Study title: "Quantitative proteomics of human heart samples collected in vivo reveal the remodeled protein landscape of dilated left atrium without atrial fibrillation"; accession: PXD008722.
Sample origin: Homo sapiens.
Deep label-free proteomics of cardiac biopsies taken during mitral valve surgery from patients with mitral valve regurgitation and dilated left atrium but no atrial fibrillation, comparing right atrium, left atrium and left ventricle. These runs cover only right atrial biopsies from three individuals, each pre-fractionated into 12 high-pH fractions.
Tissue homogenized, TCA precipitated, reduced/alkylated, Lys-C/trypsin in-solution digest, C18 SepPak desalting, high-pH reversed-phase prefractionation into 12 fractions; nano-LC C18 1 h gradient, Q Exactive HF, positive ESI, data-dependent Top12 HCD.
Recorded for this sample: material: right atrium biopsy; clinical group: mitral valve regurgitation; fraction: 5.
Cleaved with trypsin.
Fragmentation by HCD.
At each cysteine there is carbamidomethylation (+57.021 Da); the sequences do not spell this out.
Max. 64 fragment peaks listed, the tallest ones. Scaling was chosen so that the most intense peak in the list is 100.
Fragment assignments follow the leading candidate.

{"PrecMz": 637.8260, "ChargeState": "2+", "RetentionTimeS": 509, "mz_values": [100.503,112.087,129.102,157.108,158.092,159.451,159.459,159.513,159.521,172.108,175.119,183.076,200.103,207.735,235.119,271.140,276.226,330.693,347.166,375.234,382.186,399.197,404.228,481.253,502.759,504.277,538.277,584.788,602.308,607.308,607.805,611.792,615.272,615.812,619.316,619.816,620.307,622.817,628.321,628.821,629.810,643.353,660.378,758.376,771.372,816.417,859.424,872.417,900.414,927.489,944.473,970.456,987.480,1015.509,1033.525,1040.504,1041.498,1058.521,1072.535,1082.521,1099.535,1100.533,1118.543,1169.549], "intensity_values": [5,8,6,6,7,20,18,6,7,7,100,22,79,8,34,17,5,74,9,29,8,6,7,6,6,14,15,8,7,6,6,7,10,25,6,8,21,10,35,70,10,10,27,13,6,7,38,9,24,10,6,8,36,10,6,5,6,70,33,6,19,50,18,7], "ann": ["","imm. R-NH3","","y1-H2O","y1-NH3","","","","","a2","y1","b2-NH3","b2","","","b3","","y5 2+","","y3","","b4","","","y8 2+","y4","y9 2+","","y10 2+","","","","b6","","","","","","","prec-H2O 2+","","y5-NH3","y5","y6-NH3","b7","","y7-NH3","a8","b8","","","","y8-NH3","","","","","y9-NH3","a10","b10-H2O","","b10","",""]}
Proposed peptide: AQAQTDRESLR
Conf.: 0.99
Mods: none
Formula: C50H87N19O20
Matched intensity: 68%
Bond coverage: 8 of 10
Precursor neutral mass: 1273.637 Da
Stretches of unproven order: T5-D6, S9-L10